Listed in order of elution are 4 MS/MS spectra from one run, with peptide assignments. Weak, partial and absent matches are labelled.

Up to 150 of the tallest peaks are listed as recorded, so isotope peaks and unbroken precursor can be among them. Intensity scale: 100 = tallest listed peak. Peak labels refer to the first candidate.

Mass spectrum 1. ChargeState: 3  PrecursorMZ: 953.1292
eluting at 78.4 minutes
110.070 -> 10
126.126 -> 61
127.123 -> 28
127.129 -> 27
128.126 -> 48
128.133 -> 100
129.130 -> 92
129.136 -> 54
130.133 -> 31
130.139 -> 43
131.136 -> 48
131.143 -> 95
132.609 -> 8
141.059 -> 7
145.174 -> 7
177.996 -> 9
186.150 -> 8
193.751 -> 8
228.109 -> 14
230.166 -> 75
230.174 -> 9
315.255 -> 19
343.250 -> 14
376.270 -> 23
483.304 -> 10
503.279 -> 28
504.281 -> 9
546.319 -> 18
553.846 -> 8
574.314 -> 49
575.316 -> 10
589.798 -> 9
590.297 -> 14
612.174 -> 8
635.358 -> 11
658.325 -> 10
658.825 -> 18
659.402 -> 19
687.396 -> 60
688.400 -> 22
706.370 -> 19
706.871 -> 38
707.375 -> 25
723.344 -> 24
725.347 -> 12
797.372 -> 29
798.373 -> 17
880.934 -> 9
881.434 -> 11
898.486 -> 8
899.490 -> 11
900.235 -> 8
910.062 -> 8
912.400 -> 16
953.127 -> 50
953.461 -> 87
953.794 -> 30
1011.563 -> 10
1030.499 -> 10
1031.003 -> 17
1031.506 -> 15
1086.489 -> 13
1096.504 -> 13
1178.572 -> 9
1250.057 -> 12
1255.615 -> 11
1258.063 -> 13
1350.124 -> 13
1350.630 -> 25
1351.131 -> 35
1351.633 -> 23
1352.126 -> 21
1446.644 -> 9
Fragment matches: 376.270: y1+ +K(tmt), 797.372: y4+ +C(cam)C(cam)T, 912.400: y5+ +D, 343.250: b1+ +(tmt)-L, 503.279: b2+ +C(cam), 574.314: b3+ +A, 687.396: b4+ +I, 898.486: b6+ +PN, 1011.563: b7+ +L, 706.370: b10++ +REN(deam), 880.934: b13++ +YGE, 1030.499: b16++ +LAD, 315.255: a1+, 546.319: a3+, 659.402: a4+, 725.347: internal PNLREN(deam), 230.166: intact tag, 126.126: tag reporter, 127.123: tag reporter, 127.129: tag reporter, 128.126: tag reporter, 128.133: tag reporter, 129.130: tag reporter, 129.136: tag reporter, 130.133: tag reporter, 130.139: tag reporter, 131.136: tag reporter, 131.143: tag reporter, 504.281: b2+ iso1, 575.316: b3+ iso1, 688.400: b4+ iso1, 706.871: b10++ iso1, 707.375: b10++ iso2, 798.373: y4+ iso1, 881.434: b13++ iso1, 899.490: b6+ iso1, 1031.003: b16++ iso1, 1031.506: b16++ iso2
Candidates, best first:
#1 (tmt)-LC(cam)AIPNLREN(deam)YGELADC(cam)C(cam)TK(tmt) isolated at M+1 | fairly confident
Explained intensity: 68%
Backbone bonds with an ion: 11 of 19

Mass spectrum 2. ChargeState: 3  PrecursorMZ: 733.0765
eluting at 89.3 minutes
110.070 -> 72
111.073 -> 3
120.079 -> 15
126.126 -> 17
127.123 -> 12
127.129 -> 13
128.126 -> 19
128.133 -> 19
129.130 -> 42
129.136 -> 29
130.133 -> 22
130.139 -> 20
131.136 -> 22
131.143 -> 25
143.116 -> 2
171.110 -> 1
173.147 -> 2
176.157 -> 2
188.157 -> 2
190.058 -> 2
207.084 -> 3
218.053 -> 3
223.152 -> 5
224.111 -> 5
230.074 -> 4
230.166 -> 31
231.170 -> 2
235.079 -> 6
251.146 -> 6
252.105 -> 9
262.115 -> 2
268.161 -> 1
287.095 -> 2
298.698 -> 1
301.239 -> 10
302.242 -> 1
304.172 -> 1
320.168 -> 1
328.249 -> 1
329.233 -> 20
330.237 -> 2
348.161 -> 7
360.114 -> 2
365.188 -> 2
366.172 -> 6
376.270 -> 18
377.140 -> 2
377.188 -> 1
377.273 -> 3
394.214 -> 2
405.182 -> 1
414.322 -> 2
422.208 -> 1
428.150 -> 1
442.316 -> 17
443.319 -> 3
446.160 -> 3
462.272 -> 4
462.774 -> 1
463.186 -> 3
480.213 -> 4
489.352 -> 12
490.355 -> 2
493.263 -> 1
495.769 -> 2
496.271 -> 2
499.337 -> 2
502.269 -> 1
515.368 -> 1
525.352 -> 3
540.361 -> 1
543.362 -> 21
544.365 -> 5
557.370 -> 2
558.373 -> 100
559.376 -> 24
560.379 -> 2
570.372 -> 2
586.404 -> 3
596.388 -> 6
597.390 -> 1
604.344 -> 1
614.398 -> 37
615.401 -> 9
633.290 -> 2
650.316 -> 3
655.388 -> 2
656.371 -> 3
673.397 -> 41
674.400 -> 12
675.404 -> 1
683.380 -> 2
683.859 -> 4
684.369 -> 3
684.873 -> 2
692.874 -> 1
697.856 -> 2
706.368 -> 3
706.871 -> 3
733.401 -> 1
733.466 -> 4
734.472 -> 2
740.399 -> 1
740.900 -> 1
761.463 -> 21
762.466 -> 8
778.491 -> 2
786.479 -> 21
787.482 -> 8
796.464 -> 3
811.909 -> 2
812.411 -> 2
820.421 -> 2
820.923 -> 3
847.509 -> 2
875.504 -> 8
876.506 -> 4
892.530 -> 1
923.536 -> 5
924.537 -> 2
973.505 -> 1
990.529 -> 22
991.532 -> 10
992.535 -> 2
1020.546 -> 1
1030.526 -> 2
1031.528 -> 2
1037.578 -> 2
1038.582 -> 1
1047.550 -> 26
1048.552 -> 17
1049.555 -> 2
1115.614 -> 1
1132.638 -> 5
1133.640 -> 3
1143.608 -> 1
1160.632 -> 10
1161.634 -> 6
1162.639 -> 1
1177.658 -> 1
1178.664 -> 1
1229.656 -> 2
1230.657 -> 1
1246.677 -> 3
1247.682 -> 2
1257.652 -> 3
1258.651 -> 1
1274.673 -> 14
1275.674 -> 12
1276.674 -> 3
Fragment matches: 376.270: y1+ +K(tmt), 489.352: y2+ +L, 558.373: y3+ +S(-h2o), 673.397: y4+ +D, 786.479: y5+ +L, 923.536: y6+ +H, 462.272: y6++, 1037.578: y7+ +N, 604.344: y9++ +GL, 329.233: b1+ +(tmt)-V, 442.316: b2+ +I, 543.362: b3+ +T, 614.398: b4+ +A, 761.463: b5+ +F, 875.504: b6+ +N, 990.529: b7+ +D, 1047.550: b8+ +G, 1160.632: b9+ +L, 1274.673: b10+ +N, 706.368: b11++ +H, 820.421: b13++ +LD, 540.361: y3-H2O+, 655.388: y4-H2O+, 656.371: y4-NH3+, 1020.546: y7-NH3+, 525.352: b3-H2O+, 596.388: b4-H2O+, 973.505: b7-NH3+, 1030.526: b8-NH3+, 1143.608: b9-NH3+, 1257.652: b10-NH3+, 697.856: b11-NH3++, 811.909: b13-NH3++, 301.239: a1+, 414.322: a2+, 515.368: a3+, 586.404: a4+, 733.466: a5+, 847.509: a6+, 1132.638: a9+, 1246.677: a10+, 143.116: internal GL-CO, 171.110: internal GL, 223.152: internal HL-CO, 224.111: internal NH-CO, 230.074: internal ND, 251.146: internal HL, 252.105: internal NH, 262.115: internal FN, 287.095: internal NDG, 365.188: internal LNH, 366.172: internal HLD, 377.140: internal FND, 422.208: internal GLNH, 480.213: internal NHLD, 110.070: imm H, 120.079: imm F, 230.166: intact tag, 126.126: tag reporter, 127.123: tag reporter, 127.129: tag reporter, 128.126: tag reporter, 128.133: tag reporter, 129.130: tag reporter, 129.136: tag reporter, 130.133: tag reporter, 130.139: tag reporter, 131.136: tag reporter, 131.143: tag reporter, 111.073: imm H iso1, 231.170: intact tag iso1, 302.242: a1+ iso1, 330.237: b1+ iso1, 377.273: y1+ iso1, 443.319: b2+ iso1, 462.774: y6++ iso1, 490.355: y2+ iso1, 544.365: b3+ iso1, 559.376: y3+ iso1, 560.379: y3+ iso2, 597.390: b4-H2O+ iso1, 615.401: b4+ iso1, 674.400: y4+ iso1, 675.404: y4+ iso2, 706.871: b11++ iso1, 734.472: a5+ iso1, 762.466: b5+ iso1, 787.482: y5+ iso1, 812.411: b13-NH3++ iso1, 820.923: b13++ iso1, 876.506: b6+ iso1, 924.537: y6+ iso1, 991.532: b7+ iso1, 992.535: b7+ iso2, 1031.528: b8-NH3+ iso1, 1038.582: y7+ iso1, 1048.552: b8+ iso1, 1049.555: b8+ iso2, 1133.640: a9+ iso1, 1161.634: b9+ iso1, 1162.639: b9+ iso2, 1247.682: a10+ iso1, 1258.651: b10-NH3+ iso1, 1275.674: b10+ iso1, 1276.674: b10+ iso2
Candidates, best first:
#1 (tmt)-VITAFNDGLNHLDS(-h2o)LK(tmt) | fairly confident
Explained intensity: 92%
Backbone bonds with an ion: 15 of 15
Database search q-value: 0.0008

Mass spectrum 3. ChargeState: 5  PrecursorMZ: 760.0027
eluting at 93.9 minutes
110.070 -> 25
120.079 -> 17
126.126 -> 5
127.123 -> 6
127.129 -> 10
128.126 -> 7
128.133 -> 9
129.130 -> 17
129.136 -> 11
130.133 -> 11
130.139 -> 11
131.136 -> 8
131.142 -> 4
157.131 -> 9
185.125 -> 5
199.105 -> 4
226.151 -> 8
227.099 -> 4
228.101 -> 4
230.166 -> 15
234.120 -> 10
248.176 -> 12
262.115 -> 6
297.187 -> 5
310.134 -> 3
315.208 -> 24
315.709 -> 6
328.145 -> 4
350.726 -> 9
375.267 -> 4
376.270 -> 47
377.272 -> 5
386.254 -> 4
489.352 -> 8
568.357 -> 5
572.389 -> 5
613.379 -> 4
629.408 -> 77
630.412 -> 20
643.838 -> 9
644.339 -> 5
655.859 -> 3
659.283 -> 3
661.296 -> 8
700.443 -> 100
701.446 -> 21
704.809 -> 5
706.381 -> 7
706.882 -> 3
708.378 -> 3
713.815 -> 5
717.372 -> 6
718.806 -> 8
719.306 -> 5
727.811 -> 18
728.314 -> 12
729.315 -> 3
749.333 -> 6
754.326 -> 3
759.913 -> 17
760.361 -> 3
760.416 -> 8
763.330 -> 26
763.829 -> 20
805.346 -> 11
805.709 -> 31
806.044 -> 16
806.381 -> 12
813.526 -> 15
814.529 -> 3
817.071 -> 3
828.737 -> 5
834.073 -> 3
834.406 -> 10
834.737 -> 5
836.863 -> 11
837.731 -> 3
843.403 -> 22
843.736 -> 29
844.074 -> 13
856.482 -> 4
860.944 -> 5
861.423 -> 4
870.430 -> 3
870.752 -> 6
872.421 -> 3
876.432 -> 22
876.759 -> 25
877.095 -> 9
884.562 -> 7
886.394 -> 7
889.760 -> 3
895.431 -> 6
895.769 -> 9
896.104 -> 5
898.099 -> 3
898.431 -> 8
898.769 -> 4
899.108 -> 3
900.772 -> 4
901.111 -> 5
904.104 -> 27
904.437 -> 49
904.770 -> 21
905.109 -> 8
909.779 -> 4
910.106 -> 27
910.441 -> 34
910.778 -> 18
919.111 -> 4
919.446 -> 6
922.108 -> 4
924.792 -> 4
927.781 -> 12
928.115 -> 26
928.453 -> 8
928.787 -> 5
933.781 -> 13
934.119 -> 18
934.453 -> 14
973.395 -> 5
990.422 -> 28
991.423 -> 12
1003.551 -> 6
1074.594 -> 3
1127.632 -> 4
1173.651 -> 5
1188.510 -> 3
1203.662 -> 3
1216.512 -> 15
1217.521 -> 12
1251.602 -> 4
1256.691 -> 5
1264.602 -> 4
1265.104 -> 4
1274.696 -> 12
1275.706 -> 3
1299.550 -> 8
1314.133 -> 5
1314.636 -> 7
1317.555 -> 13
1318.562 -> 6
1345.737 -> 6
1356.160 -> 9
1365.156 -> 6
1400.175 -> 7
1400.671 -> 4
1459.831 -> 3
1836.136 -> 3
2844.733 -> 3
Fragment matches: 376.270: y1+ +K(tmt), 489.352: y2+ +L, 572.389: y3+ +T(-h2o), 629.408: y4+ +G, 315.208: y4++, 700.443: y5+ +A, 350.726: y5++, 813.526: y6+ +I, 884.562: y7+ +A, 805.709: b20+++, 1264.602: b21++ +I, 843.403: b21+++, 1314.133: b22++ +V, 876.432: b22+++, 910.106: b23+++ +T, 1400.175: b24++ +A, 933.781: b24+++, 157.131: internal AL-CO, 185.125: internal AL, 199.105: internal PE-CO, 227.099: internal PE, 310.134: internal PET-H2O, 328.145: internal PET, 110.070: imm H, 120.079: imm F, 230.166: intact tag, 126.126: tag reporter, 127.123: tag reporter, 127.129: tag reporter, 128.126: tag reporter, 128.133: tag reporter, 129.130: tag reporter, 129.136: tag reporter, 130.133: tag reporter, 130.139: tag reporter, 131.136: tag reporter, 131.142: tag reporter, 315.709: y4++ iso1, 377.272: y1+ iso1, 630.412: y4+ iso1, 701.446: y5+ iso1, 806.044: b20+++ iso1, 806.381: b20+++ iso2, 814.529: y6+ iso1, 843.736: b21+++ iso1, 844.074: b21+++ iso2, 876.759: b22+++ iso1, 877.095: b22+++ iso2, 910.441: b23+++ iso1, 910.778: b23+++ iso2, 934.119: b24+++ iso1, 934.453: b24+++ iso2, 1265.104: b21++ iso1, 1314.636: b22++ iso1, 1400.671: b24++ iso1
Candidates, best first:
#1 (tmt)-NFTGRNDANPETHAFVTSPEIVTALAIAGT(-h2o)LK(tmt) | tentative

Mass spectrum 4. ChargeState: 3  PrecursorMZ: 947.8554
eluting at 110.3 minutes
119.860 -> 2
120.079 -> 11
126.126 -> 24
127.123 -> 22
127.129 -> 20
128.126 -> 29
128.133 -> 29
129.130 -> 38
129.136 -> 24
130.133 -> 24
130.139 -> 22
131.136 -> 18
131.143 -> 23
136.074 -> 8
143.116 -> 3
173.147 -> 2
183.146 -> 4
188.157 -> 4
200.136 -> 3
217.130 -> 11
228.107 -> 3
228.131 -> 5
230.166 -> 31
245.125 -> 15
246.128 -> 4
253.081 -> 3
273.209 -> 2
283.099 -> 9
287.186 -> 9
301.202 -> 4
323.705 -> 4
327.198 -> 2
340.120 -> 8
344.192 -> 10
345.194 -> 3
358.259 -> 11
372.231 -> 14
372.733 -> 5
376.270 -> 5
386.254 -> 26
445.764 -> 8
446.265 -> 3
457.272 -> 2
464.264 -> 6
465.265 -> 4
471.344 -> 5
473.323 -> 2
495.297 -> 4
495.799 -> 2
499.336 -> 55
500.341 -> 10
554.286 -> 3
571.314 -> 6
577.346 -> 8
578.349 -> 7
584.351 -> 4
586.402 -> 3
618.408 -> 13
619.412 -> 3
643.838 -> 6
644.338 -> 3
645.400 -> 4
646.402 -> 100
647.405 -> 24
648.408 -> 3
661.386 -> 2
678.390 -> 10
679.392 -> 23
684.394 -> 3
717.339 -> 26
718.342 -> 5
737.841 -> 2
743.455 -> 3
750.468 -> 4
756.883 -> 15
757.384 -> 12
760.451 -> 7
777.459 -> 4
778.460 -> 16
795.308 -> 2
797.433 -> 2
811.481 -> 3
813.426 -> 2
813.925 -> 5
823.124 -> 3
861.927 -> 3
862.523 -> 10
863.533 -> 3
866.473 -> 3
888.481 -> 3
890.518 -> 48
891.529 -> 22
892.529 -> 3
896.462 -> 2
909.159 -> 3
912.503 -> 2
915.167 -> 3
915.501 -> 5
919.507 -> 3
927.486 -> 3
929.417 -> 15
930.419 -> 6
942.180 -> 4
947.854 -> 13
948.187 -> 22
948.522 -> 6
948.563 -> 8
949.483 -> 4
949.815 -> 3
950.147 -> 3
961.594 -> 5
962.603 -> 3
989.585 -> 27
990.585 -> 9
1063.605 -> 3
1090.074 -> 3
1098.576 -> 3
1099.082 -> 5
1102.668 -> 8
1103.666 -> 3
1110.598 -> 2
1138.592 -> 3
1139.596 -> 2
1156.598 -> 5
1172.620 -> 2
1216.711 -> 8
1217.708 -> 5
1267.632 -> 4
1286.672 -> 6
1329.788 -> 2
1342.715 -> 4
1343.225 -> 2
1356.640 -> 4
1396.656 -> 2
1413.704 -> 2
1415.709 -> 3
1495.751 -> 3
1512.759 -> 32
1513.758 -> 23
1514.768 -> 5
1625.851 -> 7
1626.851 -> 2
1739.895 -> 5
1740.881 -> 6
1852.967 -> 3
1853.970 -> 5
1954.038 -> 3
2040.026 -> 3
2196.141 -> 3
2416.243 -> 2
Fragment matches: 717.339: y7+, 929.417: y9+ +PD, 1286.672: y10+ +K(tmt), 643.838: y10++, 1415.709: y11+ +E, 1512.759: y12+ +P, 756.883: y12++, 1625.851: y13+ +L, 813.426: y13++, 1739.895: y14+ +N, 1852.967: y15+ +L, 2196.141: y18+ +PFV, 1098.576: y18++, 287.186: b1+ +(tmt)-G, 386.254: b2+ +V, 499.336: b3+ +L, 646.402: b4+ +F, 743.455: b5+ +P, 890.518: b6+ +F, 989.585: b7+ +V, 1102.668: b8+ +L, 1216.711: b9+ +N, 1329.788: b10+ +L, 228.131: y3-H2O+, 861.927: y14-NH3++, 1090.074: y18-NH3++, 358.259: a2+, 471.344: a3+, 618.408: a4+, 862.523: a6+, 961.594: a7+, 942.180: parent-NH3+++, 947.854: parent+++, 217.130: internal FP-CO, 245.125: internal FP, 327.198: internal VLN, 344.192: internal PFV, 457.272: internal VLFP, 571.314: internal PFVLN, 584.351: internal PEK(tmt), 684.394: internal PFVLNL, 120.079: imm F, 230.166: intact tag, 126.126: tag reporter, 127.123: tag reporter, 127.129: tag reporter, 128.126: tag reporter, 128.133: tag reporter, 129.130: tag reporter, 129.136: tag reporter, 130.133: tag reporter, 130.139: tag reporter, 131.136: tag reporter, 131.143: tag reporter, 246.128: internal FP iso1, 345.194: internal PFV iso1, 500.341: b3+ iso1, 619.412: a4+ iso1, 644.338: y10++ iso1, 647.405: b4+ iso1, 648.408: b4+ iso2, 718.342: y7+ iso1, 757.384: y12++ iso1, 863.533: a6+ iso1, 891.529: b6+ iso1, 892.529: b6+ iso2, 930.419: y9+ iso1, 948.187: parent+++ iso1, 948.522: parent+++ iso2, 962.603: a7+ iso1, 990.585: b7+ iso1, 1099.082: y18++ iso1, 1103.666: b8+ iso1, 1217.708: b9+ iso1, 1513.758: y12+ iso1, 1514.768: y12+ iso2, 1626.851: y13+ iso1, 1853.970: y15+ iso1
Candidates, best first:
#1 (tmt)-GVLFPFVLNLPEK(tmt)PDRGEQ(deam)GAV | fairly confident
Explained intensity: 76%
Backbone bonds with an ion: 14 of 21
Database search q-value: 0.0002

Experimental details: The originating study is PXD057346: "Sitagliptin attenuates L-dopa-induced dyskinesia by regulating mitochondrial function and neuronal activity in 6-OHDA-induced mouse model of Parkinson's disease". Material from Mus musculus was analysed. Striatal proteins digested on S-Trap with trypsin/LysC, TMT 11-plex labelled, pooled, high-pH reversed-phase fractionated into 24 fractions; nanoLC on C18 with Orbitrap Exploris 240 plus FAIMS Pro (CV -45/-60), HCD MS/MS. Experimental condition: run type: fraction series; material: striatum; mixed conditions: vehicle + L-dopa and sitagliptin + L-dopa; fraction: fraction 01. The protein sample was treated with trypsin for digestion. Peptides were fragmented with HCD and the spectra were recorded on Orbitrap Exploris 240.